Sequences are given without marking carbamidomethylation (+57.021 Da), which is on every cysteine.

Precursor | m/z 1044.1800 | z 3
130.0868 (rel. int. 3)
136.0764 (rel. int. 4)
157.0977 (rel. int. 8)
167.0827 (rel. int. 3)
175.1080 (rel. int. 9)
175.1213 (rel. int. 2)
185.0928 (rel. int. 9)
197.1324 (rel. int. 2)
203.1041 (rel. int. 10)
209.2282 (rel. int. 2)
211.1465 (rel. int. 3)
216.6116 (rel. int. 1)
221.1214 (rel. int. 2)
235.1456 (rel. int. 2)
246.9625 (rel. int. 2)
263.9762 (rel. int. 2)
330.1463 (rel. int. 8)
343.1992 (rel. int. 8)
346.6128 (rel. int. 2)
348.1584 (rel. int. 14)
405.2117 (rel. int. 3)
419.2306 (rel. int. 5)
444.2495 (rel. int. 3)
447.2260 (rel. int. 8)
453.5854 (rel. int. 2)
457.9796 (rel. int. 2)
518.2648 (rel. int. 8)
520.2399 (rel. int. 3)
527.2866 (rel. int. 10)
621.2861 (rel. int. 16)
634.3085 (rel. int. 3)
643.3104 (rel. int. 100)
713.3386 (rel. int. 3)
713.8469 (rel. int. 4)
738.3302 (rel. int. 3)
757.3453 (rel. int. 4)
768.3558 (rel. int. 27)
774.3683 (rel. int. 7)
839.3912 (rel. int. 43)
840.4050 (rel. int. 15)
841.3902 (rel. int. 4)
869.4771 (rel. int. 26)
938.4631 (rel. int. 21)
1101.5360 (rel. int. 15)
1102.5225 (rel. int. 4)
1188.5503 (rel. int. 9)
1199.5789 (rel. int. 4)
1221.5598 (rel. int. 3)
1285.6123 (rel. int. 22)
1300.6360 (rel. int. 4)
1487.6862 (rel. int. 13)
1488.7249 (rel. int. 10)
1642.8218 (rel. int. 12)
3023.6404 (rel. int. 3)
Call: [Gln->pyro-Glu]-QHGKVEIIANDQGNRTTPSYVAFTDTER, 90%
Chemical formula: C134H208N40O47
Mass error: +2.1 ppm
Share of listed intensity explained: 68%
Backbone bonds with an ion: 10 of 27
Precursor neutral mass: 3129.518 Da
Order not fixed by the main ion series: Q1-T17, T26-E27
Fragment assignments: {"175.12": "y1 +R", "405.21": "y3 +TE", "520.24": "y4 +D", "621.29": "y5 +T", "768.36": "y6 +F", "839.39": "y7 +A", "938.46": "y8 +V", "1101.54": "y9 +Y", "1188.55": "y10 +S", "1285.61": "y11 +P", "643.31": "y11(2+)", "634.31": "y11-H2O(2+)", "157.10": "internal PS-CO", "167.08": "internal PS-H2O", "175.11": "internal TT-CO", "185.09": "internal PS", "203.10": "internal TT", "330.15": "internal PSY-H2O", "348.16": "internal PSY", "419.23": "internal VAFT", "447.23": "internal PSYV", "518.26": "internal PSYVA", "136.08": "Imm-Y"}

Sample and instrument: The sample originates from Homo sapiens. Tandem mass spectra were obtained by HCD.